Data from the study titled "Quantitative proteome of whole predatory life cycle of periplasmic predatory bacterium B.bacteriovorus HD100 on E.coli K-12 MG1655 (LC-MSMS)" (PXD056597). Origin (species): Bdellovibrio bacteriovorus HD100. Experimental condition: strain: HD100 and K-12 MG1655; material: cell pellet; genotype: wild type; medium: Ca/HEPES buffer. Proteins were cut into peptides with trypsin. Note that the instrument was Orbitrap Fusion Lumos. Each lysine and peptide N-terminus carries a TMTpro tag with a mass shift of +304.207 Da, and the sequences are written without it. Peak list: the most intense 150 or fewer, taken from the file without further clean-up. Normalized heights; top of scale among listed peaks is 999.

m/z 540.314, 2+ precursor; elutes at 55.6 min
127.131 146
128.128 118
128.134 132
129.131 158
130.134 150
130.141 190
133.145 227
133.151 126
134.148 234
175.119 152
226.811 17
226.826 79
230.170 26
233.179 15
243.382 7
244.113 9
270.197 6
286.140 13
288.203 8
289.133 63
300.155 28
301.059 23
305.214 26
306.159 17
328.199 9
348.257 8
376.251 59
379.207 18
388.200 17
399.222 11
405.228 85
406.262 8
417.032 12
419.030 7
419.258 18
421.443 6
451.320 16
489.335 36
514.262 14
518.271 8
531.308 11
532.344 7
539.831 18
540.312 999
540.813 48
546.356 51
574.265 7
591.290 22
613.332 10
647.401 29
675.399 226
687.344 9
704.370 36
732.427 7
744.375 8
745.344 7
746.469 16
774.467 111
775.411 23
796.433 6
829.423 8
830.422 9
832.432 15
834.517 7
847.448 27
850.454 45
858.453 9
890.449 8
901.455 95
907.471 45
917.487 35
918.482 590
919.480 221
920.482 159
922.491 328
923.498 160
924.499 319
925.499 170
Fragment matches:
- 175.119: y1 +R
- 306.159: y2 +M
- 405.228: y3 +V
- 591.290: y5 +GE
- 704.370: y6 +L
- 376.251: b1 +A
- 489.335: b2 +L
- 546.356: b3 +G
- 675.399: b4 +E
- 774.467: b5 +V
- 289.133: y2-17
- 388.200: y3-17
- 574.265: y5-17
- 687.344: y6-17
- 348.257: a1
- 647.401: a4
- 746.469: a5
- 531.308: precursor-18^2+
- 540.312: precursor^2+
- 286.140: GEV internal
- 300.155: LGE internal
- 399.222: LGEV internal
- 305.214: intact tag
- 127.131: reporter
- 128.128: reporter
- 128.134: reporter
- 129.131: reporter
- 130.134: reporter
- 130.141: reporter
- 133.145: reporter
- 133.151: reporter
- 134.148: reporter
- 540.813: precursor^2+ M+1
Interpretation: ALGEVMR
Reliability: 0.99
Elemental formula: C40[13C]7H83N11[15N]2O13S; Intensity explained: 57%; Bond coverage: 6 of 6; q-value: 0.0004; Observed mass: 1078.613 Da; Order not fixed by the main ion series: none